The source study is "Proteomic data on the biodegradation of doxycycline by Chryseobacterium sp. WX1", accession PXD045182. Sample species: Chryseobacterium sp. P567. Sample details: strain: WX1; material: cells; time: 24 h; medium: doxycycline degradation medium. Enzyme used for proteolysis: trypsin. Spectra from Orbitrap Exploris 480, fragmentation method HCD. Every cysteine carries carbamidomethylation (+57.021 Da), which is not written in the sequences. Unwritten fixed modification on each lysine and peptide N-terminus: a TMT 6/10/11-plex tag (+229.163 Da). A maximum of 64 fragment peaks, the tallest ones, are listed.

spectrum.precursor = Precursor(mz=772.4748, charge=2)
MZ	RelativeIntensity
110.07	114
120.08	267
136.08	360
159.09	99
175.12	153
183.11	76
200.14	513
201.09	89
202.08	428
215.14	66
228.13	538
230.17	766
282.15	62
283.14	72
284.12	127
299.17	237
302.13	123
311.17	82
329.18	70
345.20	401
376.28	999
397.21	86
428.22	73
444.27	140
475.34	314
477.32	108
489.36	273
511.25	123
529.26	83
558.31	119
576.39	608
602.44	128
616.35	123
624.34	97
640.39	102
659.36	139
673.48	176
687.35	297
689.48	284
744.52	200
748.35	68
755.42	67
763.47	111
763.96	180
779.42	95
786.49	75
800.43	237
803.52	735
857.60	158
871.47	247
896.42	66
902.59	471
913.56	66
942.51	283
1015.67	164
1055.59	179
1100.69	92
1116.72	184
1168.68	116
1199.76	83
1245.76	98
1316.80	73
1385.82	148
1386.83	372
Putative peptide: DVNELAAILK
Posterior probability: 0.99
Could also be: none
Molecular formula: C64[13C]8H124N14[15N]2O20
Share of listed intensity explained: 40%
Cleavages seen: 9 of 9
Precursor neutral mass: 1542.935 Da
Residues the ladder does not order: none
Fragment ions: 376.28 -> y1 | 230.17 -> tag ion | 345.20 -> b1 | 687.35 -> b4 | 942.51 -> b7 | 489.36 -> y2 | 871.47 -> b6 | 800.43 -> b5 | 744.52 -> y5 | 763.96 -> parent-17^2 | 1055.59 -> b8 | 673.48 -> y4 | 857.60 -> y6 | 444.27 -> b2 | 659.36 -> a4 | 602.44 -> y3 | 558.31 -> b3 | 1168.68 -> b9 | 763.47 -> parent-18^2 | 1100.69 -> y8 | 1199.76 -> y9 | 428.22 -> internal NELA